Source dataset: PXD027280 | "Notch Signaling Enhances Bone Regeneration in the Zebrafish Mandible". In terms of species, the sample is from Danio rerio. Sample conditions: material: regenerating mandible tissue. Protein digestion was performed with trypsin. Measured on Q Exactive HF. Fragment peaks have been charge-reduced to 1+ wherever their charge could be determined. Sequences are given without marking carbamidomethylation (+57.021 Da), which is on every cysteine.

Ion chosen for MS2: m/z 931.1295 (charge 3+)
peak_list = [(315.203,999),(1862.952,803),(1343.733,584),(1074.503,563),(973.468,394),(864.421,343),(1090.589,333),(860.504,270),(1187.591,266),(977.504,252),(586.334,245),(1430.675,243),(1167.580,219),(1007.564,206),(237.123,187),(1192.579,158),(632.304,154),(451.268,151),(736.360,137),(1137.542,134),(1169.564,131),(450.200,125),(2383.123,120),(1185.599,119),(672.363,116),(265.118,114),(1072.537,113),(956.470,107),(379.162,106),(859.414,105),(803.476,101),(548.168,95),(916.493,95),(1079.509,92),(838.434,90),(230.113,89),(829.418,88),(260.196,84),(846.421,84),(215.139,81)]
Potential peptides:
1. TYNASITLQQQLNELTNSEDNVPAK (high)
PTMs: none | Precursor error: -0.2 ppm | Bond coverage: 9 of 24 | Organism: Danio rerio | Precursor neutral mass: 2790.367 Da
Ion assignments:
315.203  y3
1074.503  y10
973.468  y9
1187.591  y11
1430.675  y13
237.123  a2
632.304  b6-H2O
1169.564  y11-H2O
450.200  b4
265.118  b2
379.162  b3
859.414  y8
846.421  b8-H2O